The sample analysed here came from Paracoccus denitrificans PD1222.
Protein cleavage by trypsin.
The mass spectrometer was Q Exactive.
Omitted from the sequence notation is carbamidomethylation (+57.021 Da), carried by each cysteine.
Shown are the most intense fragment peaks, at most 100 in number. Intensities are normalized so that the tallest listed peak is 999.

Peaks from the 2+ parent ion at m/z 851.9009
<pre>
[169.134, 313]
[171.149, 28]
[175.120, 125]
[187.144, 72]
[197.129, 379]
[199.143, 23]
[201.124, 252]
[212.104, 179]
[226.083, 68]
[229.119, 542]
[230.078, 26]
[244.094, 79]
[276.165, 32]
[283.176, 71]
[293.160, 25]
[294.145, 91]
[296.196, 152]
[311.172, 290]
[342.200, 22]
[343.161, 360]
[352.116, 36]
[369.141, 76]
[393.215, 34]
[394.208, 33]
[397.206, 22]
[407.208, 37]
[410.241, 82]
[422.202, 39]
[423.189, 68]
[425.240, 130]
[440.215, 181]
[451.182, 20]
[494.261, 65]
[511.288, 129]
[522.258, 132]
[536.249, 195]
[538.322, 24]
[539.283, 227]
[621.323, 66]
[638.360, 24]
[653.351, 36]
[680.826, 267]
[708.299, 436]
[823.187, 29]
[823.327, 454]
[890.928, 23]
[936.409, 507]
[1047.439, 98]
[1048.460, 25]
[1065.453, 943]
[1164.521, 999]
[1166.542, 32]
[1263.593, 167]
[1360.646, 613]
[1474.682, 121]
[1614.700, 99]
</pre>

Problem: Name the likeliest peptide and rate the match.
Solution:
* VENPVVELDGDEMTR (prob. 99%)

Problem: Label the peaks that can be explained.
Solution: y10 (1164.521) | y9 (1065.453) | y12 (1360.646) | b2 (229.119) | y8 (936.409) | y7 (823.327) | y6 (708.299) | PV internal (197.129) | b3 (343.161) | PV-CO internal (169.134) | NPV internal (311.172) | y12²⁺ (680.826) | a2 (201.124) | b5 (539.283) | y4 (536.249) | b4 (440.215) | NP internal (212.104) | y11 (1263.593) | PVV internal (296.196) | b5-NH3 (522.258) | PVVE internal (425.240) | a5 (511.288) | y1 (175.120) | y13 (1474.682) | y9-H2O (1047.439) | NPVV internal (410.241) | EN internal (244.094) | EN-H2O internal (226.083) | b4-NH3 (423.189) | b6-NH3 (621.323) | b4-H2O (422.202) | y3 (407.208) | PVVELD internal (653.351) | y2 (276.165) | VV-CO internal (171.149) | PVVEL internal (538.322) | VV internal (199.143) | VEL internal (342.200)

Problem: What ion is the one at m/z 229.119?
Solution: m/z 229.119, ion b2, the first 2 residues (VE), charge 1+.

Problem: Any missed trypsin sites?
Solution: The peptide contains none.

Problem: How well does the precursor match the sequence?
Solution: Compared with the calculated m/z (851.9013), the error amounts to -0.4 ppm.

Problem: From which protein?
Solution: Isocitrate dehydrogenase [NADP] (Pden_2961, A1B6A1), residues 6 to 20.